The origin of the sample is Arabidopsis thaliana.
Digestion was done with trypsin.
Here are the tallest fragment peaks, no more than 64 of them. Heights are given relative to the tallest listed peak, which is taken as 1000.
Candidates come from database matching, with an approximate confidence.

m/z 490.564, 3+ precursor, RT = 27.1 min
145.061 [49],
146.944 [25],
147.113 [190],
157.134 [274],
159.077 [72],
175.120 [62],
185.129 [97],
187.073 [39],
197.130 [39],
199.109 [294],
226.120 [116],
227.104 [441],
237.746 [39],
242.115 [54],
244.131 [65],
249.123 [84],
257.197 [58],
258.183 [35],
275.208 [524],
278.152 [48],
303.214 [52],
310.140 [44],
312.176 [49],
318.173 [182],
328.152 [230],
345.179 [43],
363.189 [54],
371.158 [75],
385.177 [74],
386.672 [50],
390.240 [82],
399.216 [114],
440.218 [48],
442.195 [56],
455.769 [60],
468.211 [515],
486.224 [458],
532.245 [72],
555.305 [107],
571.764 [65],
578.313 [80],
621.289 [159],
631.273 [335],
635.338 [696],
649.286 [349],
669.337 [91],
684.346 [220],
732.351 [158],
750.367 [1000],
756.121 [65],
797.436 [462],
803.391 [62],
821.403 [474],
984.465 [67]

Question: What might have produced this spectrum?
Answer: PETGTYADGSTDKK
How sure: very strong, 99%
Other candidates: none

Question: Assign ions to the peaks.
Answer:
750.367 → y7
635.338 → y6
275.208 → y2
468.211 → b5-H2O
821.403 → y8
486.224 → b5
227.104 → b2
649.286 → b6
631.273 → b6-H2O
199.109 → a2
328.152 → b3
147.113 → y1
318.173 → y6++
621.289 → a6
732.351 → y7-H2O
390.240 → y3
578.313 → y5
385.177 → b4
159.077 → int(TG)
984.465 → y9
244.131 → int(DK)
803.391 → y8-H2O
257.197 → y2-H2O
145.061 → int(GS)
310.140 → b3-H2O
345.179 → int(TDK)
187.073 → int(AD)
258.183 → y2-NH3

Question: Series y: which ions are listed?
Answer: y1, y2, y3, y5, y6, y7, y8 and y9.

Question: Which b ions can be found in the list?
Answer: b2, b3, b4, b5 and b6.

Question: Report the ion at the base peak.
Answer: The ion at m/z 750.367 is y7, corresponding to the last 7 residues (DGSTDKK), charge 1+.

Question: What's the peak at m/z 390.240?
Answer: m/z 390.240: y3, the last 3 residues (DKK), charge 1+.